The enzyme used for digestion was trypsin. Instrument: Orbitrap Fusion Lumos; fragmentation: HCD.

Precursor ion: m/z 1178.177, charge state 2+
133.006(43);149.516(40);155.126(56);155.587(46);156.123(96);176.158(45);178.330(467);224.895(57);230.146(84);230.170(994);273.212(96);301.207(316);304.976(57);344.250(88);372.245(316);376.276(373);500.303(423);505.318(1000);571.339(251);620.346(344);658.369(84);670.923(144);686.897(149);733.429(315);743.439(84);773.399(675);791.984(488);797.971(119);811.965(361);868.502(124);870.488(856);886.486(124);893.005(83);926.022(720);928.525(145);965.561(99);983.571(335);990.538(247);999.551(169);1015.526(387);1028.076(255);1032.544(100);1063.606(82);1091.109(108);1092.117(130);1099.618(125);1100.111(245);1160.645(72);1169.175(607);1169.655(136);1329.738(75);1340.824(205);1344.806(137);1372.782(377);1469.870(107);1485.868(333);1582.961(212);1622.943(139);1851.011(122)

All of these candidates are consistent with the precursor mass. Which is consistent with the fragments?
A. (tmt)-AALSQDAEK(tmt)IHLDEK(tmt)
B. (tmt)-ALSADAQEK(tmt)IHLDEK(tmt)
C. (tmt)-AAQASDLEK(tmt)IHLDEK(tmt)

Select C ((tmt)-AAQASDLEK(tmt)IHLDEK(tmt)). Matched b and y ion counts: 24 for A, 23 for B and 30 for C.

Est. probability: 0.99
Fragment annotation: cleaved tag 230.170; a1 273.212; b1 301.207; a2 344.250; b2 372.245; y1 376.276; b3 500.303; y2 505.318; b4 571.339; y3 620.346; b5 658.369; y7++ 670.923; b9++ 686.897; y4 733.429; b10++ 743.439; b6 773.399; y9++ 791.984; b11++ 811.965; b12++ 868.502; y5 870.488; b7 886.486; y11++ 893.005; b13++ 926.022; y12++ 928.525; y6-H2O 965.561; y6 983.571; b14++ 990.538; b8 1015.526; y14++ 1028.076; prec-H2O++ 1169.175; prec-NH3++ 1169.655; y7 1340.824; b9 1372.782; y8 1469.870; b10 1485.868; y9 1582.961